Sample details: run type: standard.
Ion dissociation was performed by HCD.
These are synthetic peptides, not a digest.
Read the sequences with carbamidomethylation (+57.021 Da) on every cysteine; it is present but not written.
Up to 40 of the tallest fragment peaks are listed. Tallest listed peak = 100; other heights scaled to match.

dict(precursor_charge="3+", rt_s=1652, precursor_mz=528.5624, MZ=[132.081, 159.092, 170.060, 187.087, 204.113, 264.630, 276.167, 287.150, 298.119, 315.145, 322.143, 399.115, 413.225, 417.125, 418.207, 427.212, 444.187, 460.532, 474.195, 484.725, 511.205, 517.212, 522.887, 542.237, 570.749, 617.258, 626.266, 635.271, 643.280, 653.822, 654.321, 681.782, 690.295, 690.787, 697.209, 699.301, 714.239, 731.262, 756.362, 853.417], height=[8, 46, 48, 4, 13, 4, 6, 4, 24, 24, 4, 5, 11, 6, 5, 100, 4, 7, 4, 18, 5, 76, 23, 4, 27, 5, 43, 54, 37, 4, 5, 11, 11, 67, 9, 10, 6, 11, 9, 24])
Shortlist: {"WQEGDDPLDDHTR": "99%"}
Theoretical neutral mass: 1582.6648 Da | Precursor error: +0.4 ppm | Share of listed intensity explained: 74% | Backbone bonds with an ion: 11 of 12 | Precursor neutral mass: 1582.665 Da | Stretches of unproven order: T12-R13
Fragment assignments:
  427.212 y7²⁺
  690.787 y12-NH3²⁺
  635.271 y11²⁺
  159.092 imm. W
  626.266 y11-H2O²⁺
  643.280 y5
  570.749 y10²⁺
  853.417 y7
  315.145 b2
  298.119 b2-NH3
  522.887 precursor-NH3³⁺
  484.725 y8²⁺
  690.295 y12-H2O²⁺
  731.262 b6
  413.225 y3
  699.301 y12²⁺
  756.362 y6
  276.167 y2
  417.125 int EGDD
  714.239 b6-NH3
  418.207 y7-H2O²⁺
  444.187 b3
  264.630 y4²⁺
  542.237 y9²⁺
  322.143 y5²⁺
  287.150 a2